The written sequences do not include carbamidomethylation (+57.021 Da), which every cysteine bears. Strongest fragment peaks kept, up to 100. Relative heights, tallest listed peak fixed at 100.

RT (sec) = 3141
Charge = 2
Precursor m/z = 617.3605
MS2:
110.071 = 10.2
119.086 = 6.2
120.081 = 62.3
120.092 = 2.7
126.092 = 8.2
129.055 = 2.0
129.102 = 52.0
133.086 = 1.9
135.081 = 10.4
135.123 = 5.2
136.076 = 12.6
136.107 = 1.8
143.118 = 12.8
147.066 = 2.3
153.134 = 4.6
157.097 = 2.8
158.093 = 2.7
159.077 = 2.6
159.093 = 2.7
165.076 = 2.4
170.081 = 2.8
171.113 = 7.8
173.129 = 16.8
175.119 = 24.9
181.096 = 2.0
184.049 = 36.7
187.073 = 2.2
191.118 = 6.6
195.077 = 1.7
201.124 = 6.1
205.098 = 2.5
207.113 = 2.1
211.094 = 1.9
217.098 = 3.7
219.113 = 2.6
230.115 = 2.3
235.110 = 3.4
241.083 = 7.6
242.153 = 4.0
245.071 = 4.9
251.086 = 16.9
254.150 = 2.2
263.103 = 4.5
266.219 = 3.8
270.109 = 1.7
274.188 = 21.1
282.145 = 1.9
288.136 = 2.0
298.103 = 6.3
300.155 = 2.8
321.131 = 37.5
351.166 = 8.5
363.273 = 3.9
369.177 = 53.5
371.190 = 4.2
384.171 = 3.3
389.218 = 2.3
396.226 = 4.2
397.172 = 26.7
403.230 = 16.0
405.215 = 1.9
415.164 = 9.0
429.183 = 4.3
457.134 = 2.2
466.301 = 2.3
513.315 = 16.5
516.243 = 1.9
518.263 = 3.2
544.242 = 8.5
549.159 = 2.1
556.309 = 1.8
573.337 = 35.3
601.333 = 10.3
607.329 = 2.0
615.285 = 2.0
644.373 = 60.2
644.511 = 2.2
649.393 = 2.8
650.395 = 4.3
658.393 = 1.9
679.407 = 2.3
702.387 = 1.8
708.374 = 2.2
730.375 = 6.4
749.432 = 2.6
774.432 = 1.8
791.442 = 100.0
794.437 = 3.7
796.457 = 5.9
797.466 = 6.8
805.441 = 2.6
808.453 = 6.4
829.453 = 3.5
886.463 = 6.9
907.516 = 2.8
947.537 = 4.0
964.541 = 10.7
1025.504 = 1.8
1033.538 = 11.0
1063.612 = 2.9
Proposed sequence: GIVGVENVAELK[Label:13C(6)]
Conf.: 70%
Fragment ions: y1 153.13 | y2 266.22 | y4 466.30 | y6 679.41 | y7 808.45 | y8 907.52 | y9 964.54 | y10 1063.61 | b2 171.11 | y1-H2O 135.12 | y1-NH3 136.11 | a2 143.12

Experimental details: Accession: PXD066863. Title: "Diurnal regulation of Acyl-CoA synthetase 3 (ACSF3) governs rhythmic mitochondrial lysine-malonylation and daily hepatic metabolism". The sample was prepared from Mus musculus. The study asks how the mitochondrial enzyme ACSF3 drives daily rhythms of protein lysine malonylation and hepatic metabolism. Livers from control shRNA and Acsf3 knockdown mice were collected around the clock, spiked with a common heavy SILAC liver reference, and malonylated peptides were enriched and quantified. Recorded for this sample: material: liver; genotype: Acsf3 knockdown (sh-Acsf3); time: 21 hour; extract: anti-malonyl-lysine antibody enrichment; spike-in: heavy SILAC liver reference mix. The digestion used trypsin. Note that the data were acquired on Orbitrap Exploris 480 with HCD fragmentation.